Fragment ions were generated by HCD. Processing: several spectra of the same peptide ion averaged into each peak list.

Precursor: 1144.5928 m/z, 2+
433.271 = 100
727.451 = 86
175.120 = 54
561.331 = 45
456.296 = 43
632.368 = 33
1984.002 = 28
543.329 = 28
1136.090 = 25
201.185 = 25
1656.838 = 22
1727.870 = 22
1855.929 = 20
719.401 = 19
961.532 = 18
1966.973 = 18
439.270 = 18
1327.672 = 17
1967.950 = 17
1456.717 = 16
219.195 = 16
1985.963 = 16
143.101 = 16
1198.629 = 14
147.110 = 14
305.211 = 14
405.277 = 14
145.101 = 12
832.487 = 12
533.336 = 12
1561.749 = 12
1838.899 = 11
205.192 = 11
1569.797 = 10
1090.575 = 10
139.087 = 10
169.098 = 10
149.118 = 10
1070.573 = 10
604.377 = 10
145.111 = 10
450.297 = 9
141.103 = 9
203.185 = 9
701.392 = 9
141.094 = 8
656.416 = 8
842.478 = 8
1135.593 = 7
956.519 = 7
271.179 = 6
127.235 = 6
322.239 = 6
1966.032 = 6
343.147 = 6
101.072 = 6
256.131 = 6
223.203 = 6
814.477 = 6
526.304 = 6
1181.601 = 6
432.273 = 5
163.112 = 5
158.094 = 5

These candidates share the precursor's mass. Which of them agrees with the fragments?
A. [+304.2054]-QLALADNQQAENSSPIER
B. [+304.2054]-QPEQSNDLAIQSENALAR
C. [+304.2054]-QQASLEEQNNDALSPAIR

Answer: C ([+304.2054]-QQASLEEQNNDALSPAIR).

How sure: 99%
Explained peaks: 101.072 imm(Q), 141.103 int. PA-CO, 158.094 y1-NH3, 169.098 int. PA, 175.120 y1, 256.131 int. SPA, 271.179 y2-NH3, 305.211 intact tag, 405.277 a1, 433.271 b1, 439.270 y4-NH3, 456.296 y4, 526.304 y5-NH3, 533.336 a2, 543.329 y5, 561.331 b2, 604.377 a3, 632.368 b3, 656.416 y6, 701.392 b4-H2O, 719.401 b4, 727.451 y7, 814.477 b5-H2O, 832.487 b5, 842.478 y8, 956.519 y9, 961.532 b6, 1070.573 y10, 1090.575 b7, 1135.593 parent-H2O²⁺, 1136.090 parent-NH3²⁺, 1181.601 y11-NH3, 1198.629 y11, 1327.672 y12, 1456.717 y13, 1561.749 b11, 1569.797 y14, 1656.838 y15, 1727.870 y16, 1838.899 y17-NH3, 1855.929 y17